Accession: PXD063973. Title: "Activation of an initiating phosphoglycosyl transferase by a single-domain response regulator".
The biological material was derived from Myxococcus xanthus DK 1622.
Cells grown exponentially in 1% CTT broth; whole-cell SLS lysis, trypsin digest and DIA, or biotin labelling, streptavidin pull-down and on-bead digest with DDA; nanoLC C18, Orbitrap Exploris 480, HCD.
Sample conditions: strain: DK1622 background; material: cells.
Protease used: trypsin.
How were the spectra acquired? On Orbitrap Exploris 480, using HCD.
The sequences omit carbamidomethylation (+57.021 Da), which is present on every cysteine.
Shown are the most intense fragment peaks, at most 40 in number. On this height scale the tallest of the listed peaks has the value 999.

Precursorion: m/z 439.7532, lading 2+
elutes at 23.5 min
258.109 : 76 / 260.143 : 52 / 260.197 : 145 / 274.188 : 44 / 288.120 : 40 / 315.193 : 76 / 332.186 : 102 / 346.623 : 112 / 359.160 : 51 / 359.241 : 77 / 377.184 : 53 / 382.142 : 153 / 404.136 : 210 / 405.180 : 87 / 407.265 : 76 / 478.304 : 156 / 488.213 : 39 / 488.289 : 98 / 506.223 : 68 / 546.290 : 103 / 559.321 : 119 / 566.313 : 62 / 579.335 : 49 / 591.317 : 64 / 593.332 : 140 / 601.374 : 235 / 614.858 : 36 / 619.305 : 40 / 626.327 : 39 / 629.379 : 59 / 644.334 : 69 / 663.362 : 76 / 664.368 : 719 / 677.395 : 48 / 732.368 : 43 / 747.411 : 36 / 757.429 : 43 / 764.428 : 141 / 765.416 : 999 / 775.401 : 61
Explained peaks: y2 +LK = 260.197; y3 +F = 407.265; y4 +A = 478.304; y5 +D = 593.332; y6 +A = 664.368; y7 +T = 765.416; b6 = 619.305; y7-18 = 747.411; a6 = 591.317; internal ADA = 258.109; internal TAD = 288.120; internal TADA = 359.160; internal ADAF = 405.180
Candidate sequences:
1. ITADAFLK [99%]
Mods: none
Calculated monoisotopic mass: 877.4909 Da
Cleavages seen: 6 of 7
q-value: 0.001
Protein's organism: Myxococcus xanthus